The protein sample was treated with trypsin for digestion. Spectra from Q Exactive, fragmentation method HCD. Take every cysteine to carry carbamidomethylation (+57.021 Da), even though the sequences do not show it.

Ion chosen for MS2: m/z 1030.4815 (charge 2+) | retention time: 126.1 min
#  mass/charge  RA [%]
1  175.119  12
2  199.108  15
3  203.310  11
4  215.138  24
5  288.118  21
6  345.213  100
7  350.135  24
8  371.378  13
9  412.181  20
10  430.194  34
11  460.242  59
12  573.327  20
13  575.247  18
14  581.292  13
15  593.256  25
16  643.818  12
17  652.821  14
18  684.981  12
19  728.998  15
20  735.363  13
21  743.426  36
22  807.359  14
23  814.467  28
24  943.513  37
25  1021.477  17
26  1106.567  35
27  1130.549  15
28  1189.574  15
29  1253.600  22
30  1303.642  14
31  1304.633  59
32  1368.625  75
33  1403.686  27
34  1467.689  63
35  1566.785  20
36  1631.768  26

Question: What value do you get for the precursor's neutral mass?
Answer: First m/z − 1.00728, then × 2: 2058.948 Da.

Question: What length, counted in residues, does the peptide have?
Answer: 19 amino acid residues.

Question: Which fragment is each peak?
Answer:
m/z 345.213: y3 +PTK
m/z 460.242: y4 +D
m/z 573.327: y5 +I
m/z 743.426: y7 +GI
m/z 814.467: y8 +A
m/z 943.513: y9 +E
m/z 1106.567: y10 +Y
m/z 1253.600: y11 +M(ox)
m/z 1368.625: y12 +D
m/z 1467.689: y13 +V
m/z 430.194: b5
m/z 593.256: b6 +Y
m/z 807.359: b8 +VD
m/z 1304.633: y12-CH4SO
m/z 412.181: b5-H2O
m/z 575.247: b6-H2O
m/z 1021.477: parent-H2O 2+
m/z 199.108: internal-PT
m/z 288.118: internal-TGE
m/z 350.135: internal-GEY

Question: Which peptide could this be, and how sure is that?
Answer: AATGEYVDM(ox)YEAGIIDPTK [0.99]

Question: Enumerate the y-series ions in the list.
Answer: y3, y4, y5, y7, y8, y9, y10, y11, y12 and y13.

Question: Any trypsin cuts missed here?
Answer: It has none.

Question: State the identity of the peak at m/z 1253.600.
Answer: For m/z 1253.600, the assignment is y11: the last 11 residues (MYEAGIIDPTK), charge 1+.